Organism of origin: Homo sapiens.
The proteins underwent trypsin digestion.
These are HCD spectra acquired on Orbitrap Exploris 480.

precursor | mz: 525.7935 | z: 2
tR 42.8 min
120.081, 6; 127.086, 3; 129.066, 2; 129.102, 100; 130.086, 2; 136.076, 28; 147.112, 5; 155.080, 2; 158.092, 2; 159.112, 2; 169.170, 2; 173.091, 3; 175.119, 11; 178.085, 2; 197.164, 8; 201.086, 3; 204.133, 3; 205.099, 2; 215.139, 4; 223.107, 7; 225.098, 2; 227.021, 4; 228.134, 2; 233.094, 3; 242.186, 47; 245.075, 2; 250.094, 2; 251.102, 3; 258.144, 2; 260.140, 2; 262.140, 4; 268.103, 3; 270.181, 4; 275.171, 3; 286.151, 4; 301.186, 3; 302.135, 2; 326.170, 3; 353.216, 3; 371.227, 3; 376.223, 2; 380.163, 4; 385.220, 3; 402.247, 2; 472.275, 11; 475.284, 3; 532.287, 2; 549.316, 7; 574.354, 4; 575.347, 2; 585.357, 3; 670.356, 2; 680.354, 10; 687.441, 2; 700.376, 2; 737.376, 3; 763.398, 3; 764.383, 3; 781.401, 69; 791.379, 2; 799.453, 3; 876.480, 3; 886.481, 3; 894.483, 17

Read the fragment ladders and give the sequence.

The precursor ion (m/z 525.7935, charge 2+) has a neutral mass of 1049.572 Da.

Stepping through the y ions from the C-terminus, beginning from water plus a proton (19.018):
y1 175.119: +156.101 = R
y3 402.247: +227.128 = a gap, perhaps A + R, or L/I + N, or Q + V
y4 549.316: +147.069 = F
y5 680.354: +131.038 = M
y6 781.401: +101.047 = T
y7 894.483: +113.082 = L/I
Remainder from the last y ion to MH+: 156.10 = V with the terminal +57.02

b series read N-terminus first; origin at a proton (1.007):
b2 270.181: +269.174 = a gap, perhaps L/I + R
b3 371.227: +101.046 = T

That gives [Carbamidomethyl]-VLTMF[227.128 Da]R; these steps do not settle the rest. L stands for leucine or isoleucine, which have the same mass.

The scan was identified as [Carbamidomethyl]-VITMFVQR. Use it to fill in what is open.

The gap of 227.128 is VQ, calculated 227.127.
Peptide mass: 1049.569 Da (calculated).

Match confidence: probable
What each peak is: 120.081: imm F, 129.102: a1, 158.092: y1-NH3, 175.119: y1, 205.099: TM-CO internal, 215.139: IT internal, 228.134: VQ internal, 233.094: TM internal, 242.186: a2, 270.181: b2, 286.151: y2-NH3, 353.216: b3-H2O, 371.227: b3, 380.163: TMF internal, 385.220: y3-NH3, 402.247: y3, 532.287: y4-NH3, 549.316: y4, 680.354: y5, 763.398: y6-H2O, 764.383: y6-NH3, 781.401: y6, 894.483: y7